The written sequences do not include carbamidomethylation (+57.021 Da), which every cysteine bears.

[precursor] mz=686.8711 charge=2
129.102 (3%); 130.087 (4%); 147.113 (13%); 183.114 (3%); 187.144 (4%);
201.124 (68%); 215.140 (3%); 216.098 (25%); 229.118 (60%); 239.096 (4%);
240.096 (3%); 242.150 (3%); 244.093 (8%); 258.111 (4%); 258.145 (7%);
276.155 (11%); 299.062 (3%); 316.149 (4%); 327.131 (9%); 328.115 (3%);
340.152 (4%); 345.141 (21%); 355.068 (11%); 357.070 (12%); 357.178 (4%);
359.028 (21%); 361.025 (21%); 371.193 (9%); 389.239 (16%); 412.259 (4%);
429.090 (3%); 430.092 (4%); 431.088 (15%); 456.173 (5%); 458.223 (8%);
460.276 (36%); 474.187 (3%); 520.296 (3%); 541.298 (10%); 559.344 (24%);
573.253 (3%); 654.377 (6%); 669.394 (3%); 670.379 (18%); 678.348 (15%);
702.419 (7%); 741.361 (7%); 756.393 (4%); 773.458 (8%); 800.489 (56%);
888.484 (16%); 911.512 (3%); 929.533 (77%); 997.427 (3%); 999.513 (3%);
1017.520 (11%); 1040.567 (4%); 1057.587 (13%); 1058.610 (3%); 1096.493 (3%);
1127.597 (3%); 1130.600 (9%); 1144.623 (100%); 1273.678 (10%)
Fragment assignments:
1144.623,y10
929.533,y8
201.124,a2
229.118,b2
800.489,y7
460.276,y4
216.098,internal-SQ
559.344,y5
345.141,internal-ESQ
670.379,y6-NH3
389.239,y3
678.348,precursor-NH3 2+
147.113,y1
1057.587,y9
276.155,y2
1273.678,y11
371.193,internal-QEI
327.131,internal-ESQ-H2O
458.223,internal-SQEI
258.145,y2-H2O
412.259,internal-IQVA
1040.567,y9-NH3
130.087,y1-NH3
258.111,internal-QE
316.149,b3
520.296,y9-H2O 2+
911.512,y8-H2O
573.253,b5
474.187,internal-ESQE
1127.597,y10-NH3
242.150,internal-IQ
669.394,y6-H2O
129.102,y1-H2O
Candidate: VESQEIQVALEK [very high]
PTMs: none; Molecular formula: C59H101N15O22; Calculated monoisotopic mass: 1371.7246 Da; Mass error: +2.2 ppm; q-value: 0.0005; Precursor neutral mass: 1371.728 Da; Order not fixed by the main ion series: I6-Q7

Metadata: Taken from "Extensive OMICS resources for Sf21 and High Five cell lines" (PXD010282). The study's record names Spodoptera frugiperda and Trichoplusia ni. Sample conditions: strain: High Five; material: cells; extract: tryptic peptides, high pH reversed-phase prefractionated; method: MaxQuant Andromeda peak list, HCD FTMS. For digestion, trypsin was used. The software merged each recognised isotope cluster into one peak at charge 1.